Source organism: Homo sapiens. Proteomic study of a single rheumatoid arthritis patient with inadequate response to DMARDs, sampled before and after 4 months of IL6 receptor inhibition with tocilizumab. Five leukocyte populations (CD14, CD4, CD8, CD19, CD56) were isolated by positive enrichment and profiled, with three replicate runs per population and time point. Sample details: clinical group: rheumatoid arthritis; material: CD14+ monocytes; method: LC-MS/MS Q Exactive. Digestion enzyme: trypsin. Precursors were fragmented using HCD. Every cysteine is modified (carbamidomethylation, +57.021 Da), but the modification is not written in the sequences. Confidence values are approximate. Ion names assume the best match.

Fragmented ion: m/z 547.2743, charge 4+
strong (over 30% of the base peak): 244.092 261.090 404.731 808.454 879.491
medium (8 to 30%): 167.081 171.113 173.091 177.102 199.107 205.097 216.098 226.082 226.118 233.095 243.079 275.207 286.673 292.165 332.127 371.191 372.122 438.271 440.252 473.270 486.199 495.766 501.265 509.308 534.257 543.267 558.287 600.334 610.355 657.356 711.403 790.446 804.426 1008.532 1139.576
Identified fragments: 171.113 internal AV, 173.091 internal TA, 177.102 internal GF-CO, 199.107 internal PT, 205.097 internal GF, 216.098 internal NE-CO, 226.082 internal NE-H2O, 233.095 internal EM-CO, 243.079 internal EM-H2O, 244.092 internal NE, 261.090 internal EM, 275.207 y2, 292.165 internal YK, 332.127 internal MEA, 371.191 internal APTT, 404.731 y7++, 438.271 y3, 440.252 y8++, 473.270 a5, 495.766 y9-H2O++, 501.265 b5, 509.308 y4, 534.257 internal PTTAY, 600.334 b6, 610.355 y5, 657.356 b7, 711.403 y6, 790.446 y7-H2O, 804.426 b8, 808.454 y7, 879.491 y8, 1008.532 y9, 1139.576 y10
Peptide matches:
1. VDKSAVGFNEMEAPTTAYKK (prob. 99%)
Molecular formula: C96H152N24O32S
Precursor mass error: -2.0 ppm
Matched intensity: 90%
Bonds covered: 13 of 19
Observed mass: 2185.068 Da
Stretches of unproven order: V1-A5, N9-E10